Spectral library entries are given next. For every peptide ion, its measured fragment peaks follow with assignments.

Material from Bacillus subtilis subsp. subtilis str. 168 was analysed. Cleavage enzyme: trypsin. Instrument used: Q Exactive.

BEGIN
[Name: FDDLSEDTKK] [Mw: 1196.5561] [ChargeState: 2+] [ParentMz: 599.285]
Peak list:
(120.082 100) [imm. F]
(129.103 16) [y1-18]
(133.451 2)
(139.455 2)
(145.355 2)
(147.114 5) [y1]
(191.118 4)
(201.125 8) [int LS]
(211.846 10)
(217.099 11)
(230.151 6) [int TK]
(235.109 21) [a2]
(263.104 20) [b2]
(275.210 5) [y2]
(308.007 2)
(376.257 10) [y3]
(378.132 37) [b3]
(463.221 3)
(491.287 3) [y4]
(512.430 3)
(620.329 8) [y5]
(707.360 34) [y6]
(820.451 7) [y7]
(865.481 3)
(935.473 20) [y8]
(1050.500 16) [y9]
END
Posterior probability: 0.99